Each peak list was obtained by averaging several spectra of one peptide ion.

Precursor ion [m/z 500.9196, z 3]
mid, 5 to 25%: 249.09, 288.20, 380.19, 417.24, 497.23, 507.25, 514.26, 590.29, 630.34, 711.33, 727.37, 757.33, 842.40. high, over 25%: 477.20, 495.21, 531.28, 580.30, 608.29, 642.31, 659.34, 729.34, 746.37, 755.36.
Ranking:
1. EHIDLFSQNEIR 99%
PTMs: none
Calculated mass: 1499.7369 Da
What each peak is: y2 288.20; y3 417.24; y4 531.28; y5 659.34; y6 746.37; b3 380.19; b4 495.21; b5 608.29; b6 755.36; b7 842.40; y4-NH3 514.26; y5-NH3 642.31; y6-NH3 729.34; b2-H2O 249.09; b4-H2O 477.20; b5-H2O 590.29; a5 580.30; a6 727.37

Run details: The sample comes from Zea mays. Fragmentation mode: CID.